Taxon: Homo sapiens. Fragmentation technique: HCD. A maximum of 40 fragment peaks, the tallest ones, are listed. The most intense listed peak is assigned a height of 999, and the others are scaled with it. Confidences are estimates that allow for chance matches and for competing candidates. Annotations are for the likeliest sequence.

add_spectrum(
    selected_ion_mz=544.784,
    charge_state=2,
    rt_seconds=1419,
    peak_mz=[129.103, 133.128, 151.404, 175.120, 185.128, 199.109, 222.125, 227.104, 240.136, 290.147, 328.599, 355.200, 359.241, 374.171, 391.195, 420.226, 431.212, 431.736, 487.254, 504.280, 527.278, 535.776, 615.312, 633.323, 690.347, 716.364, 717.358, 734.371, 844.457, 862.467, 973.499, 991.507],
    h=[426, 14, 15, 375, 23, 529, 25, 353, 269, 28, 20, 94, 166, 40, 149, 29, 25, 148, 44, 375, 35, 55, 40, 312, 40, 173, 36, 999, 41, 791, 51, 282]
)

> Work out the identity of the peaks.
175.120 y1 +R, 391.195 y3 +SE, 504.280 y4 +L, 633.323 y5 +E, 734.371 y6 +T, 862.467 y7 +K, 431.736 y7++, 991.507 y8 +E, 227.104 b2 +PE, 355.200 b3 +K, 374.171 y3-NH3, 487.254 y4-NH3, 615.312 y5-H2O, 716.364 y6-H2O, 844.457 y7-H2O, 973.499 y8-H2O, 199.109 a2, 535.776 parent-H2O++, 431.212 int(TELS)

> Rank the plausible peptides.
PEKTELSER
Estimated confidence: 99%